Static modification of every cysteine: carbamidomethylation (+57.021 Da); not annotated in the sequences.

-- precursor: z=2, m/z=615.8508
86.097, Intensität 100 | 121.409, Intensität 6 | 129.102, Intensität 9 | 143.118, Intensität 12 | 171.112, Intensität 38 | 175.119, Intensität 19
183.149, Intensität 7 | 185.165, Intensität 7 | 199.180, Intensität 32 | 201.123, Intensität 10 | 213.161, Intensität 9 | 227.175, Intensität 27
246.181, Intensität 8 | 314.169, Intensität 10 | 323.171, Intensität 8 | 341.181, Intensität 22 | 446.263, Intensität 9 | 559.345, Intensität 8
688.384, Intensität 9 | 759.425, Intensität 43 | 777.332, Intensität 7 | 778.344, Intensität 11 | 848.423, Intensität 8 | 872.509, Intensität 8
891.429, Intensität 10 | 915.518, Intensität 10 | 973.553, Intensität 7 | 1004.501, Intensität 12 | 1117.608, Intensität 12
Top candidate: LGSTIAEIAEVK
Probability: 99%
Theoretical neutral mass: 1229.6867 Da
Error: +0.3 ppm
Precursor neutral mass: 1229.687 Da
Residues the ladder does not order: A9-E10, V11-K12
Peaks accounted for:
immonium L/I 86.097
y1-H2O 129.102
a2 143.118
b2 171.112
y2 246.181
internal-IAE 314.169
b4-H2O 341.181
y4 446.263
y5 559.345
y6 688.384
y7 759.425
y8 872.509
y9 973.553
y11 1117.608

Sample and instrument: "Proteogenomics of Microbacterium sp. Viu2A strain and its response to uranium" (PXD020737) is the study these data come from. Source species: Microbacterium sp. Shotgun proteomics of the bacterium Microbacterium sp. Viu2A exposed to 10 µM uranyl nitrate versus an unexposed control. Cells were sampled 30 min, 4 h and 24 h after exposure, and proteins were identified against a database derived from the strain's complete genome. Sample details: strain: Viu2A. The proteins were cleaved with trypsin. Data were collected on Q Exactive HF.